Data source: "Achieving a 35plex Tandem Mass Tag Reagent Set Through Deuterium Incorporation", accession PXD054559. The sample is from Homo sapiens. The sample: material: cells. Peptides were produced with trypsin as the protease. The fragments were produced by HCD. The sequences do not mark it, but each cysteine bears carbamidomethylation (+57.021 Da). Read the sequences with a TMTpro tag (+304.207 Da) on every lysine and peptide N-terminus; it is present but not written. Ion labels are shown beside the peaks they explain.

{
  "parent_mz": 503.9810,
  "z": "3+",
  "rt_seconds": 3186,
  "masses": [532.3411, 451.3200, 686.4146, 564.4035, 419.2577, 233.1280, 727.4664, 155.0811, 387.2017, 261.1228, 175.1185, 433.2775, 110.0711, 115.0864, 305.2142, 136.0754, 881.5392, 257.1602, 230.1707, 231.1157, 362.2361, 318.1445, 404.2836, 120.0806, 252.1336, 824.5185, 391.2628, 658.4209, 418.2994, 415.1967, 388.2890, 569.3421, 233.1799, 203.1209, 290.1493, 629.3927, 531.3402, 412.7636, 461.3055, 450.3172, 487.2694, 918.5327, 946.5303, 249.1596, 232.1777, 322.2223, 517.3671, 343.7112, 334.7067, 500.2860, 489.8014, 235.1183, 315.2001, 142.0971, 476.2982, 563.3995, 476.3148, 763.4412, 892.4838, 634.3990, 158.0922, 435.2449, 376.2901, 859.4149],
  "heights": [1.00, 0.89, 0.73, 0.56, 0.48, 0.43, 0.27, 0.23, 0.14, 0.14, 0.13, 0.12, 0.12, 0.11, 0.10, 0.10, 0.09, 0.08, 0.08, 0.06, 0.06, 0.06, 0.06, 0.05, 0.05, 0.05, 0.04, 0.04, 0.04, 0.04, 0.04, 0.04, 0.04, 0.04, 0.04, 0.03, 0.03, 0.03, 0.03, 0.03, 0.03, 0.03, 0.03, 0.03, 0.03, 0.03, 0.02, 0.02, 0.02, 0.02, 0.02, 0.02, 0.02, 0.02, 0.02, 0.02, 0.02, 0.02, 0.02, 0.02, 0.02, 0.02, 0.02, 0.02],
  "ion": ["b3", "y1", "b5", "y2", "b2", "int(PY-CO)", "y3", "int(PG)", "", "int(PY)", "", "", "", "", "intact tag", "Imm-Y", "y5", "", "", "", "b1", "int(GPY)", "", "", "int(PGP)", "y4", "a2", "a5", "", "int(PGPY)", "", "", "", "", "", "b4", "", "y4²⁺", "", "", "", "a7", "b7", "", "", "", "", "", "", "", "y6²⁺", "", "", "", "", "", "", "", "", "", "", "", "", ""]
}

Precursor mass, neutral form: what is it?
Result 1508.921 Da; calc: (m/z − 1.00728) × 3.

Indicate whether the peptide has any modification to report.
Nope.

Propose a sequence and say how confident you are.
GGLPGPYIK 0.99

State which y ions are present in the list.
y1, y2, y3, y4, y5 and y6.

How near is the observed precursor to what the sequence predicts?
Theory gives m/z 503.9810; the error is then 0.0 ppm.

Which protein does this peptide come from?
Inosine triphosphate pyrophosphatase (ITPA, Q9BY32), residues 81 to 89.